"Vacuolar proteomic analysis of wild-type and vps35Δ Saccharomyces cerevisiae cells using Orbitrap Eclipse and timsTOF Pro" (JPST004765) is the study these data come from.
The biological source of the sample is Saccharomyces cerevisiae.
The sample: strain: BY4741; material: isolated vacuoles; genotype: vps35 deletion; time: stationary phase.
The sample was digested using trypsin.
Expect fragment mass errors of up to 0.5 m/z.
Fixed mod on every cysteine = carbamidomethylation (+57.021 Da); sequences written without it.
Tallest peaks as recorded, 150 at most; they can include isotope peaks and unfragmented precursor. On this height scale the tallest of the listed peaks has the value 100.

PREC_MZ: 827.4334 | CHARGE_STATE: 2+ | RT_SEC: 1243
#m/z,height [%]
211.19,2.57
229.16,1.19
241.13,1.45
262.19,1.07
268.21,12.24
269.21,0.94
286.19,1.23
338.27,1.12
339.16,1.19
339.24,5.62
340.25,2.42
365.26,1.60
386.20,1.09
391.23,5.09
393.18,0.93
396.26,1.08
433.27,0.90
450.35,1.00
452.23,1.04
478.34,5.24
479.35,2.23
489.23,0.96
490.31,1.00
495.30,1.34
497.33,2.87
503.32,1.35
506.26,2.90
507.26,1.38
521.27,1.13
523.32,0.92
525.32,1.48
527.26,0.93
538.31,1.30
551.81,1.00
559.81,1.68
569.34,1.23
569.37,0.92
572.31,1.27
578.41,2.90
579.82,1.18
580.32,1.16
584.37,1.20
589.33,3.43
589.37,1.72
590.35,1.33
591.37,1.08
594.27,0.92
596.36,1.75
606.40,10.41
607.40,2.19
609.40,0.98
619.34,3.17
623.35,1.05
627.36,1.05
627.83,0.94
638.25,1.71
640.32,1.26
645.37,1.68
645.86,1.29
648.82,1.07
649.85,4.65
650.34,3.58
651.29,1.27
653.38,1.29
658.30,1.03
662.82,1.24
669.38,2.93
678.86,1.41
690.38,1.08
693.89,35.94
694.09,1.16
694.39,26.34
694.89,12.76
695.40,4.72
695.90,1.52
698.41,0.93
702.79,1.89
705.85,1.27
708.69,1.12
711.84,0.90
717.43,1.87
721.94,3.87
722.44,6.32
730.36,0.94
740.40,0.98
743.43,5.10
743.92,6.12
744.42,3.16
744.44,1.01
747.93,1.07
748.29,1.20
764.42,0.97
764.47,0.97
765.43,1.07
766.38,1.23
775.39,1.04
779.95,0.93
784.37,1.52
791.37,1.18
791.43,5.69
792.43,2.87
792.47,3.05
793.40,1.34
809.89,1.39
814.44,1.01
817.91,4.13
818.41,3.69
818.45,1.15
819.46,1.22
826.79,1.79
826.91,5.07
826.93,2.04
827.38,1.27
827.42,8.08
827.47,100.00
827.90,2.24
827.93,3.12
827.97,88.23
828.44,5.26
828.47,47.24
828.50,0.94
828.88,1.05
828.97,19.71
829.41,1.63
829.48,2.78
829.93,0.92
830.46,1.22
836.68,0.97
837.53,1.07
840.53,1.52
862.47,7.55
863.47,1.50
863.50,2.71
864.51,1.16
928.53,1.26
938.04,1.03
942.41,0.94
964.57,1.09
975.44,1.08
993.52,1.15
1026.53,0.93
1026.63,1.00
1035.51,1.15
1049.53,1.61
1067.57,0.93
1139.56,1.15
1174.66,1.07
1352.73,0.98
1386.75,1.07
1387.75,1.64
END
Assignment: PAVPIQWATAIDESR [99%]
Calculated mass: 1652.8522 Da
Precursor mass error: +0.0 ppm
Explained intensity: 19%
Bonds covered: 12 of 14
From protein: Alpha-1,3/1,6-mannosyltransferase ALG2 (ALG2, P43636)
Protein positions: 381-395
Organism: Saccharomyces cerevisiae
Measured neutral mass: 1652.852 Da
Order taken from the database: P1-A2, S14-R15
Identified fragments:
262.19: y(2)
268.21: b(3)
365.26: b(4)
391.23: y(3)
450.35: a(5)
478.34: b(5)
479.35: b(5) iso1
489.23: y(4)-17
506.26: y(4)
578.41: a(6)
589.33: b(6)-17
606.40: b(6)
607.40: b(6) iso1
619.34: y(5)
690.38: y(6)
693.89: y(12)^2+
743.43: y(13)^2+
791.43: y(7)
818.41: precursor-18^2+
862.47: y(8)
964.57: b(9)
1035.51: b(10)
1386.75: y(12)